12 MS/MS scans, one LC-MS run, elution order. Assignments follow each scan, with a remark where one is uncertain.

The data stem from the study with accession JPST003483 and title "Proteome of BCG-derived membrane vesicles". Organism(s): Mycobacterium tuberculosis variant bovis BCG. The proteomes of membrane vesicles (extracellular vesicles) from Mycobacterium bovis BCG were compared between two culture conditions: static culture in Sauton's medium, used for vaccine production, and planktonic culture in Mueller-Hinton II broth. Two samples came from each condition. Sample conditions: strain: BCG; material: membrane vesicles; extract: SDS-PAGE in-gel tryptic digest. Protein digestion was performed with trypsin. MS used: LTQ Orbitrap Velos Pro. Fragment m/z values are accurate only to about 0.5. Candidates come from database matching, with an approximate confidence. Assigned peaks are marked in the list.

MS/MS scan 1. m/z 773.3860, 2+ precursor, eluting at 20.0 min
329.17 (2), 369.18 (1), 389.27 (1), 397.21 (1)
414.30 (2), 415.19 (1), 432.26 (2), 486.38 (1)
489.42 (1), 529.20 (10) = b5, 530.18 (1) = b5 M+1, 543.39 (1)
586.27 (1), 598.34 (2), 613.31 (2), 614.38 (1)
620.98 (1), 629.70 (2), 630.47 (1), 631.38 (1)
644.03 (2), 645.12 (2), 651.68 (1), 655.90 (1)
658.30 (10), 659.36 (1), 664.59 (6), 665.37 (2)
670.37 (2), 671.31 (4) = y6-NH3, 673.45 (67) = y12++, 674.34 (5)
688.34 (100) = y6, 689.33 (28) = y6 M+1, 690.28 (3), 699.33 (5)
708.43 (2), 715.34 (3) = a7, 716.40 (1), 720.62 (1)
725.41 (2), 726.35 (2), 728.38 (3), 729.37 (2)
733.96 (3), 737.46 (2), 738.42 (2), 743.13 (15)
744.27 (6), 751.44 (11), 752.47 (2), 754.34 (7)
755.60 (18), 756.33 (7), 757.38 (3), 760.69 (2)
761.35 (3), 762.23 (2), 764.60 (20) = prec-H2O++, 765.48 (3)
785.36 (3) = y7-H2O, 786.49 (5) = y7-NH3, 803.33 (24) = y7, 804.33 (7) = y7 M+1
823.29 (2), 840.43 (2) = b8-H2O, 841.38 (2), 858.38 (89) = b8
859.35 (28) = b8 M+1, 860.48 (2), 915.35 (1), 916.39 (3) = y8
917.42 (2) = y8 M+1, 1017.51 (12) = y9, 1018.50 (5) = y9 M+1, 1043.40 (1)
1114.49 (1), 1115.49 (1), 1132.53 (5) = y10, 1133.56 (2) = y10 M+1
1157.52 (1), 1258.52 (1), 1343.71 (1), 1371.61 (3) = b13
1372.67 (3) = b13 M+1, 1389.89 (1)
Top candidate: AEGRDTIN[Deamidated]GQNTIR
Estimated probability: 0.99
Close rivals: none in contention
Order taken from the database: A1-E2, G3-R4, G9-I13

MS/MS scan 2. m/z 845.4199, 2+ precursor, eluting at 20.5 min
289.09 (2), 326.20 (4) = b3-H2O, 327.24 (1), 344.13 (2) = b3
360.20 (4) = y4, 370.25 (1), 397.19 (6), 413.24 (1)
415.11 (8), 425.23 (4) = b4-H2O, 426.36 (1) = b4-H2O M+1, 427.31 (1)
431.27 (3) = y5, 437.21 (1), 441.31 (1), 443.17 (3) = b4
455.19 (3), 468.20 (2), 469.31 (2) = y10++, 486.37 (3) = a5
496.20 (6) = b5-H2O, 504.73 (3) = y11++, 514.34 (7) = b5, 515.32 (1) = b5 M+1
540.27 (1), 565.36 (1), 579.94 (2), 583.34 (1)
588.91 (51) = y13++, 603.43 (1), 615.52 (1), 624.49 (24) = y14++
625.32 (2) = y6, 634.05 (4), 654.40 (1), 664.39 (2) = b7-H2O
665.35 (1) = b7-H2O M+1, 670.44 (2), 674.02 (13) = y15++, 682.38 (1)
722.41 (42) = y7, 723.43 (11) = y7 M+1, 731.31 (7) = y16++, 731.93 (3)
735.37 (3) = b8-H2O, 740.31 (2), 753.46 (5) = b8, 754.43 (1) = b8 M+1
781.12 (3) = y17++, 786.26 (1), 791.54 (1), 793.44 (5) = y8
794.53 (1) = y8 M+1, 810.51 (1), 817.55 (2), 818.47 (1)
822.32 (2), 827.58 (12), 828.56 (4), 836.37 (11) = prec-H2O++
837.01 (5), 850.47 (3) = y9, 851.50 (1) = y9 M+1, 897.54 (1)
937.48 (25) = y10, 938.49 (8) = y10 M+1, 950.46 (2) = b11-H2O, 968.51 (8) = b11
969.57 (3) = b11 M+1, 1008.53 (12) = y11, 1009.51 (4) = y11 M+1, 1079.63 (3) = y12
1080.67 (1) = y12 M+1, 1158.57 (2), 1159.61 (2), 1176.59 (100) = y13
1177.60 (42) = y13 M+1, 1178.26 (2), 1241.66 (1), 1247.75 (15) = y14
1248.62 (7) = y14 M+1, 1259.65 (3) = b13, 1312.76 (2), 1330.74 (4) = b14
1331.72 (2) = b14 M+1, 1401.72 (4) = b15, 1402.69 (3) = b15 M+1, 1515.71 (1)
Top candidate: EVDVAPAASGAPH[Carbamidomethyl]AAGGR
Estimated probability: 0.90
Close rivals: none in contention
Order taken from the database: G16-R18

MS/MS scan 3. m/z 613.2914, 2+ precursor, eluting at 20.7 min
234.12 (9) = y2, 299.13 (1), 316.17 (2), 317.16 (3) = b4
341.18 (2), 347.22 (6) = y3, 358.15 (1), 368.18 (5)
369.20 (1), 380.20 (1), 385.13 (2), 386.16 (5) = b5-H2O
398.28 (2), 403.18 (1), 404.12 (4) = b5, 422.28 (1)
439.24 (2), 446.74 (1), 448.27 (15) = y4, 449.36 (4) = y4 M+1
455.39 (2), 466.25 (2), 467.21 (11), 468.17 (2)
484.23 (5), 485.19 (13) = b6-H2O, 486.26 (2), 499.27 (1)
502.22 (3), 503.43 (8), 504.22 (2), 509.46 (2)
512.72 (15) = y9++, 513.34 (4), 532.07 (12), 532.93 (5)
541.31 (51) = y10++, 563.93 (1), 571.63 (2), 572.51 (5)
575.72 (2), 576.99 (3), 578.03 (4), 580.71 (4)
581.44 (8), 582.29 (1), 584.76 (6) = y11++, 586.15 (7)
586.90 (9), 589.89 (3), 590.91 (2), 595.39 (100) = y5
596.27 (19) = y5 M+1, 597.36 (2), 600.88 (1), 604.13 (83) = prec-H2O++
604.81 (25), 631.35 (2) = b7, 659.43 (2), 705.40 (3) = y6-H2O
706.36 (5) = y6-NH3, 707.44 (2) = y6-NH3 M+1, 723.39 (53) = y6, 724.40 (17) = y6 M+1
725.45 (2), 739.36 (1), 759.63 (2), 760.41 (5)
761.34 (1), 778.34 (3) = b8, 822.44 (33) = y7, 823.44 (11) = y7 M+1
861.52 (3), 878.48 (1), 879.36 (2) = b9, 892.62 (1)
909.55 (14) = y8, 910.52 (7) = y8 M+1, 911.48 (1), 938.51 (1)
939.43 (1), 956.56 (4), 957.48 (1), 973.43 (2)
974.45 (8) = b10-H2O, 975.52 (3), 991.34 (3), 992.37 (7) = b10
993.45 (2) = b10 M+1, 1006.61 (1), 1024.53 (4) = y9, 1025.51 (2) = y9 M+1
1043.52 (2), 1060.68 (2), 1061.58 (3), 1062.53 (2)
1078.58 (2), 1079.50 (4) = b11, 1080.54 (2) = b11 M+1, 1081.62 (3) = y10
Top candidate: GSGN[Deamidated]SVQM[Oxidation]TLSK
Estimated probability: 0.85
Close rivals: GSGNSVQ[Deamidated]M[Oxidation]TLSK, probability 0.15
These differ only in where the modification sits.
Order taken from the database: none

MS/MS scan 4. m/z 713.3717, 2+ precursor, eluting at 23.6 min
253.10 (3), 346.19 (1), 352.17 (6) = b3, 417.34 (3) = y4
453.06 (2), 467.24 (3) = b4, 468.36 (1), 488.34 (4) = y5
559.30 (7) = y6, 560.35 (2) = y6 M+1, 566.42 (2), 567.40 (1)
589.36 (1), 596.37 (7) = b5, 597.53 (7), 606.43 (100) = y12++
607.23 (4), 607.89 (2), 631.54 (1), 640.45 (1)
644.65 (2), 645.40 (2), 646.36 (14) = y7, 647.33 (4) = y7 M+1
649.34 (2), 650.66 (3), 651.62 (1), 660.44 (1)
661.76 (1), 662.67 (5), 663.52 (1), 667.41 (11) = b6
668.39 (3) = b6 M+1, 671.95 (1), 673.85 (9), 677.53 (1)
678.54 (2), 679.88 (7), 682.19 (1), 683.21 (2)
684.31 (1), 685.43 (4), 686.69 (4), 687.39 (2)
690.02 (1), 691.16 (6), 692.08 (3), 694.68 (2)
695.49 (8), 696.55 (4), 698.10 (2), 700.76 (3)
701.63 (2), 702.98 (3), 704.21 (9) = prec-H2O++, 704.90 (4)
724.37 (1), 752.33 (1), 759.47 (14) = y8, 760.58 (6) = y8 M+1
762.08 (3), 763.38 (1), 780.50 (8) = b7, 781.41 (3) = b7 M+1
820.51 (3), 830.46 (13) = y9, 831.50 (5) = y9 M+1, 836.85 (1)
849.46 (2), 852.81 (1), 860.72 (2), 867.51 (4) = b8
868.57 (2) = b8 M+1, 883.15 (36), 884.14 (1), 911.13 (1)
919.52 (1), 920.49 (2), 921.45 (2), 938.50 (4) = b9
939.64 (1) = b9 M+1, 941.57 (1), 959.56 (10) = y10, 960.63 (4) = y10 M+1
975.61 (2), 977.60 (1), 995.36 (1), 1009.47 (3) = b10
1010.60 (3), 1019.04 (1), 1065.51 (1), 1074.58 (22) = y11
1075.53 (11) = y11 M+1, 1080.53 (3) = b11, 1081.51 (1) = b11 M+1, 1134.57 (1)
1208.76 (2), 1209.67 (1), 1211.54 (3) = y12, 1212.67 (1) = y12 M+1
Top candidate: TLHDQ[Deamidated]ALSAAAQAK
Estimated probability: 0.99
Close rivals: none in contention
Order taken from the database: T1-L2, Q12-K14

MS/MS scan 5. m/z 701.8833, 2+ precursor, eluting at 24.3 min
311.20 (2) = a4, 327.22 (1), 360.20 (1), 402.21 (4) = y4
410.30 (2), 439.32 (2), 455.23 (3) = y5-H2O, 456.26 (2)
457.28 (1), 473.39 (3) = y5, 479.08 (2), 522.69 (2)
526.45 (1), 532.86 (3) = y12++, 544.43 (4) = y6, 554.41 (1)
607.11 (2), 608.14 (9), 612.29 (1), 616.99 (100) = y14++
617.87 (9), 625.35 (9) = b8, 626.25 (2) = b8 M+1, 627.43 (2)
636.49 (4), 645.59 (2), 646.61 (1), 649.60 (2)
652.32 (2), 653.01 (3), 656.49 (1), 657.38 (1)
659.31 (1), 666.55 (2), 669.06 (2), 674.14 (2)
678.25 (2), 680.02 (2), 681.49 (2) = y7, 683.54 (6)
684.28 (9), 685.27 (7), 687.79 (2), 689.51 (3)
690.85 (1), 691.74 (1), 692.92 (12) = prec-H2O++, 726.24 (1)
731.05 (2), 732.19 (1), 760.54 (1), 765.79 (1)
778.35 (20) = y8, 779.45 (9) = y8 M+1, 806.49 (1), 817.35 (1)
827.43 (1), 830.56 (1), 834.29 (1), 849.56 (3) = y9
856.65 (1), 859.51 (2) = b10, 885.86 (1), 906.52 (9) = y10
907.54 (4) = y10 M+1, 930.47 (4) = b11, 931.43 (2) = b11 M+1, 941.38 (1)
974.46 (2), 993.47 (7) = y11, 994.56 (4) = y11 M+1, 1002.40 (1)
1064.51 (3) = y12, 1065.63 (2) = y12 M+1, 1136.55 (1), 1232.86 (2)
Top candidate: VAPAASGAPHAAGGRL
Estimated probability: 0.99
Close rivals: none in contention
Cleavage: one end was not made by the enzyme
Order taken from the database: V1-A2, P3-A4, G13-L16

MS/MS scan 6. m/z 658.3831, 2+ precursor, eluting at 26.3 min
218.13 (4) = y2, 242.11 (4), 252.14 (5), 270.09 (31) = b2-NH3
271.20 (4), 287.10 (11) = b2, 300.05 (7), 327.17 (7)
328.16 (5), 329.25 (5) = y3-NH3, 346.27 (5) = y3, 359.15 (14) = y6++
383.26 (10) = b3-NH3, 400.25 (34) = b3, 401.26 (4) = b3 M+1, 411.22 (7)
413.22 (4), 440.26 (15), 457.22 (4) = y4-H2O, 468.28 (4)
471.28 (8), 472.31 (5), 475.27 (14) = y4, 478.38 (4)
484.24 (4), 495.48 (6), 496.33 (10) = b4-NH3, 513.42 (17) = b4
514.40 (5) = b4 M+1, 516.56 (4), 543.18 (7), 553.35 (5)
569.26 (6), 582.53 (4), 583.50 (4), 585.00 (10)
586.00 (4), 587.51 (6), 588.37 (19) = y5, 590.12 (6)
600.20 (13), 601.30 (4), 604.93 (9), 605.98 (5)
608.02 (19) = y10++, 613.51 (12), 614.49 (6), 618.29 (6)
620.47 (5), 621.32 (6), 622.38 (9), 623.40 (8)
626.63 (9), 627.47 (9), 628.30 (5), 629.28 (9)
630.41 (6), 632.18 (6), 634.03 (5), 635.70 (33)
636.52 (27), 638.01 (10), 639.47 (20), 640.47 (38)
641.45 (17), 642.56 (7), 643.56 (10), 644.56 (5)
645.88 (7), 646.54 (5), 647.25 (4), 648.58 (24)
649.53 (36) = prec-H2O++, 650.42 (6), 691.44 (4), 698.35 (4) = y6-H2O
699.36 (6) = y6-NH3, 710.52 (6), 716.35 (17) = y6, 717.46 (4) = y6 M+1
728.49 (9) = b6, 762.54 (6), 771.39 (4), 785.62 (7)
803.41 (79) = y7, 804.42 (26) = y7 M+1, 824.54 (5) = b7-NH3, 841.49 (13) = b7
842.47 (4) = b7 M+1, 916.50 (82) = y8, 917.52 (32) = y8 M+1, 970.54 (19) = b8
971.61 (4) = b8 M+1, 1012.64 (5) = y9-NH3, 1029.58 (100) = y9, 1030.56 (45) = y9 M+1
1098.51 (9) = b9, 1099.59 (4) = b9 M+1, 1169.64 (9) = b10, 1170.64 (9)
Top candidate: TK[Carbamidomethyl]LLSQLEQAK
Estimated probability: 0.55
Close rivals: [Carbamidomethyl]-TKLLSQLEQAK, probability 0.20
These differ only in where the modification sits.

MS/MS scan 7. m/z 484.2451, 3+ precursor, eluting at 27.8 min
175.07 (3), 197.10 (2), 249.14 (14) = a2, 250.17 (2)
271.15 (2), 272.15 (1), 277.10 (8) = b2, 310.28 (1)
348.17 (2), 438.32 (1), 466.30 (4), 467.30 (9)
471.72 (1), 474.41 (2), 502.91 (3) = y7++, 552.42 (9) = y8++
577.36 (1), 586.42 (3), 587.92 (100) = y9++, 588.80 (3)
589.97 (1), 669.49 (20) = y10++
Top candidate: LYAVELEH[Carbamidomethyl]YEK
Estimated probability: 0.50
Close rivals: LYAVELEHYE[Carbamidomethyl]K, probability 0.10; LYAVELE[Carbamidomethyl]HYEK, probability 0.10
These differ only in where the modification sits.

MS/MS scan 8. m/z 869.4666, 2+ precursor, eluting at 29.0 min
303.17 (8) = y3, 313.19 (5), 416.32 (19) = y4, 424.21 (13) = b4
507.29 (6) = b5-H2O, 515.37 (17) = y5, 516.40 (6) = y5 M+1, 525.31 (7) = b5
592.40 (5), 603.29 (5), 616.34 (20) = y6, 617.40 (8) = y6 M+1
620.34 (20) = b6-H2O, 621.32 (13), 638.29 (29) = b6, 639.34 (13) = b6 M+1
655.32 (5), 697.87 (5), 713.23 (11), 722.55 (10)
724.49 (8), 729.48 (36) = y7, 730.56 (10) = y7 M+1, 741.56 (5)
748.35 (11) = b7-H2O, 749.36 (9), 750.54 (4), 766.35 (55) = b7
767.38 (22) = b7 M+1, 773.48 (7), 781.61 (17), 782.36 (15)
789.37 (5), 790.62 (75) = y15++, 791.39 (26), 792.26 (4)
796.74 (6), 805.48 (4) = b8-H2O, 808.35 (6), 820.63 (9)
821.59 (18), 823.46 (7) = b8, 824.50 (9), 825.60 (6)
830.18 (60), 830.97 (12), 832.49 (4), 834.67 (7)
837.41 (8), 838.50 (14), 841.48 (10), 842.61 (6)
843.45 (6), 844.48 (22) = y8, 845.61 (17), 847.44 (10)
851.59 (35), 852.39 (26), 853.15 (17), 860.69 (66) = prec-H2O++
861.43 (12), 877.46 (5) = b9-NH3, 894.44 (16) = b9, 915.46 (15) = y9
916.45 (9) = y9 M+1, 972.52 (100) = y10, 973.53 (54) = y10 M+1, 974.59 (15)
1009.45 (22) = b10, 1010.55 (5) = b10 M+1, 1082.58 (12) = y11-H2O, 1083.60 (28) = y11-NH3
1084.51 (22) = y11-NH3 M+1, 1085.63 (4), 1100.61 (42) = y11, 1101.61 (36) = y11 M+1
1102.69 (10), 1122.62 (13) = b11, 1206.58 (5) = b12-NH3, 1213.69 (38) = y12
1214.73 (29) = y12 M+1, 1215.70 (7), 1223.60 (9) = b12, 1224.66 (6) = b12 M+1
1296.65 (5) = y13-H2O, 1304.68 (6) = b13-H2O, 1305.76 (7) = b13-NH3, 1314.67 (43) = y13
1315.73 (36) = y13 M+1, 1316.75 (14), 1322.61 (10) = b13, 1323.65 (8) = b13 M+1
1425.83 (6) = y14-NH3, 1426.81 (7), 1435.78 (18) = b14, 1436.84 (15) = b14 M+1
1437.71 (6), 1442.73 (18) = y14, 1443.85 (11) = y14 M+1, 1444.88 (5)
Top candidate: GTHQTLQGADLTVIGAR
Estimated probability: 0.99
Close rivals: none in contention
Cleavage: one end was not made by the enzyme
Order taken from the database: G1-T2, G15-R17

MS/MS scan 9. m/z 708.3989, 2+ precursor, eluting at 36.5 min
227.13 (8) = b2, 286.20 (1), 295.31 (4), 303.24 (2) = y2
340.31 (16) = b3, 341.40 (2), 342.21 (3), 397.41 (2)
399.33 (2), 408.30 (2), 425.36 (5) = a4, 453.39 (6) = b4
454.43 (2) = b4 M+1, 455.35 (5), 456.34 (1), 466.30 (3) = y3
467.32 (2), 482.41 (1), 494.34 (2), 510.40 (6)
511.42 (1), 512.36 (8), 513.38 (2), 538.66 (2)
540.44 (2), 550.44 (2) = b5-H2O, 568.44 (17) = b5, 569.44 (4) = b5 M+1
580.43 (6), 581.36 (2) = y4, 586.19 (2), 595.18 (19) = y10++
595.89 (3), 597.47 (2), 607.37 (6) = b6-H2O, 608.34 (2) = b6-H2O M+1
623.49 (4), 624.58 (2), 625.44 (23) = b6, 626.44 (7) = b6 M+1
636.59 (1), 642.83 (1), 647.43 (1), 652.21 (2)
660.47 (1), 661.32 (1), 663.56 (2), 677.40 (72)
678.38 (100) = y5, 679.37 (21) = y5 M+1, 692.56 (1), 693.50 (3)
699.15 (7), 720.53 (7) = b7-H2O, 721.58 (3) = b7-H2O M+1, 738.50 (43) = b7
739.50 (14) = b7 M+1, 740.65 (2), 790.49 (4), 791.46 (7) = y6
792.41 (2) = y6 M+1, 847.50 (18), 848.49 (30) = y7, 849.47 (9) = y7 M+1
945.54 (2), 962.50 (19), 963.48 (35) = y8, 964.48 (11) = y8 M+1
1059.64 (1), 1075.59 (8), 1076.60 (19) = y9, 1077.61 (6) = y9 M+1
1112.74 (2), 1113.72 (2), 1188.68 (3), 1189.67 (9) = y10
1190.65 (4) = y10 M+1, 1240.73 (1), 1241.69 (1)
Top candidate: ILLLDGLPN[Deamidated]YQR
Estimated probability: 0.85
Close rivals: ILLLDGLPNYQ[Deamidated]R, probability 0.10
These differ only in where the modification sits.
Order taken from the database: Q11-R12

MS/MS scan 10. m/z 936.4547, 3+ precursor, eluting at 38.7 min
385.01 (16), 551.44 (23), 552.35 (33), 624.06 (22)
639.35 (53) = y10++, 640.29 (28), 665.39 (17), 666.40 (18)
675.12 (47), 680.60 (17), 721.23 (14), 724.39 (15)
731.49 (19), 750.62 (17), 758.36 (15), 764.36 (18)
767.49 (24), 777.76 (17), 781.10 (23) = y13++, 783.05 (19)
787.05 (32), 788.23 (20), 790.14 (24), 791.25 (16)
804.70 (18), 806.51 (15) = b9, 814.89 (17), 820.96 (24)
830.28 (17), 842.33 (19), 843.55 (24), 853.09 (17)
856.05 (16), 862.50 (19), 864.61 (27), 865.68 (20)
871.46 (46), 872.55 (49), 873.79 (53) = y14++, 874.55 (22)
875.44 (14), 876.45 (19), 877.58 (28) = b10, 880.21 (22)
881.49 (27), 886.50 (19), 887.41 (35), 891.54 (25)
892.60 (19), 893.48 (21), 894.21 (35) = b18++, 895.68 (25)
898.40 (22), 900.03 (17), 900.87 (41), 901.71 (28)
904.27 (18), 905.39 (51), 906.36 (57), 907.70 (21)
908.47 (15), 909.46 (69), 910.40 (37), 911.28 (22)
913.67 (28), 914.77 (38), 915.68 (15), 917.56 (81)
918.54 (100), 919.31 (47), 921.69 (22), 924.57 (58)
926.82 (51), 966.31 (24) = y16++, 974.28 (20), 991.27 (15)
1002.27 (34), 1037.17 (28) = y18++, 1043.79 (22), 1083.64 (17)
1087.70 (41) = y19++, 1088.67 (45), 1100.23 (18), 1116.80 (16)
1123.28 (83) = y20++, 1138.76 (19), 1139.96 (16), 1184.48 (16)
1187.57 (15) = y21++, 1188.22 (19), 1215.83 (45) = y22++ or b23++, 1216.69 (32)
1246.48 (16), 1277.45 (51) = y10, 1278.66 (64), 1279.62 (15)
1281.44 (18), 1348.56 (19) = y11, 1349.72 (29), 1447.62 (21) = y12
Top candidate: FGTAGQ[Deamidated]ATAAALWLVAPC[Carbamidomethyl]TELYHDSR
Estimated probability: 0.55
Close rivals: FGTAGQATAAALWLVAPC[Carbamidomethyl]TELYHDSR selected as M+1, probability 0.35
Deamidation and a 13C precursor both add about 1 Da.

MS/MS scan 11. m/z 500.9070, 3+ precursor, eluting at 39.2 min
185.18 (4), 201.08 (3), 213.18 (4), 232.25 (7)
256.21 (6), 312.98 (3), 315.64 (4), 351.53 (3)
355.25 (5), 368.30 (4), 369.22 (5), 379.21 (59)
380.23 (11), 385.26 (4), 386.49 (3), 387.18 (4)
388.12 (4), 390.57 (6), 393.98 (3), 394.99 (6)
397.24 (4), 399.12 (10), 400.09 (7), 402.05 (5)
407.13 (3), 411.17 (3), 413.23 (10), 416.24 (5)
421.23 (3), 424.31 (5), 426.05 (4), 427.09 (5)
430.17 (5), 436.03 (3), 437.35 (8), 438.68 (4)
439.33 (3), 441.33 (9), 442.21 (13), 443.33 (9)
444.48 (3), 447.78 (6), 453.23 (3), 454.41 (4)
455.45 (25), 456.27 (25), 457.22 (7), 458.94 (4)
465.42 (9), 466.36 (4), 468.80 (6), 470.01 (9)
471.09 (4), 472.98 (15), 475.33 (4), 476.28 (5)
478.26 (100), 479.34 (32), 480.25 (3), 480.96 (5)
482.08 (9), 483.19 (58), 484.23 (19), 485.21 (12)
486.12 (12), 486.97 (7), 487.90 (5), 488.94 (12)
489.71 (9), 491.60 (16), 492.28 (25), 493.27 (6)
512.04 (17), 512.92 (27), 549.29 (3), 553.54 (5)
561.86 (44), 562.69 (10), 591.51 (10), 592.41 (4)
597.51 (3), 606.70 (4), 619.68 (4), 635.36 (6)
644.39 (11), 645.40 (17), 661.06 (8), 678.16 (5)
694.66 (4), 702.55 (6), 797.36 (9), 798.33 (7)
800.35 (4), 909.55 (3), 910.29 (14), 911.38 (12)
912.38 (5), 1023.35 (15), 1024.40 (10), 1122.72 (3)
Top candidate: none found

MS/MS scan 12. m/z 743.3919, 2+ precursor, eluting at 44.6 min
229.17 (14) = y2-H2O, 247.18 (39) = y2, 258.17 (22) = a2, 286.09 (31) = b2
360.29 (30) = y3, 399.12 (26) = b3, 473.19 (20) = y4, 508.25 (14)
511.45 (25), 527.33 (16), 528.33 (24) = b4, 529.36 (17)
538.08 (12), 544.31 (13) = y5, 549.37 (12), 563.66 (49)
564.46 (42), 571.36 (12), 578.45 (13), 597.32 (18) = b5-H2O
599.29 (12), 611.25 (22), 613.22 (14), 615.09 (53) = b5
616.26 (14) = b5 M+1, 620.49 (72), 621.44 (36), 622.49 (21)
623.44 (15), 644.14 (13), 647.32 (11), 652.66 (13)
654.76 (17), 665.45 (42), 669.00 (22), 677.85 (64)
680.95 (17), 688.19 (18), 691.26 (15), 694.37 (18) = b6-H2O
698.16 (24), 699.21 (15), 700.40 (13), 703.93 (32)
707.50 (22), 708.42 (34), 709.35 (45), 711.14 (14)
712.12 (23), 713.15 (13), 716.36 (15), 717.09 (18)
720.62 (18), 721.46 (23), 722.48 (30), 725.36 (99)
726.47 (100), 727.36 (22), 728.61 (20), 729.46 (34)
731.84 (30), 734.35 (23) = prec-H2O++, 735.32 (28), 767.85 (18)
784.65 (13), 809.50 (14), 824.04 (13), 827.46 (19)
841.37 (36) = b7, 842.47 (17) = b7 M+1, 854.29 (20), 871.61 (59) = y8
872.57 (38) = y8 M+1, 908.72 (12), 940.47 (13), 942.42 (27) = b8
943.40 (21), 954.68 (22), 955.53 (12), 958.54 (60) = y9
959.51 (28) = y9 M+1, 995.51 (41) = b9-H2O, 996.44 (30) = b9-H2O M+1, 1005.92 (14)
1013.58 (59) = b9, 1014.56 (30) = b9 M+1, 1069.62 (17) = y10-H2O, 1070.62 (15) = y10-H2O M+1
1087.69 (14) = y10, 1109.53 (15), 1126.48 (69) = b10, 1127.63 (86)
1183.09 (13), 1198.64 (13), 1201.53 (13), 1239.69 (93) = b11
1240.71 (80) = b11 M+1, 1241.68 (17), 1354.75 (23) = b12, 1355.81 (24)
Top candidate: [Carbamidomethyl]-DLIESPETALLDL
Estimated probability: 0.50
Close rivals: D[Carbamidomethyl]LIESPETALLDL, probability 0.15
These differ only in where the modification sits.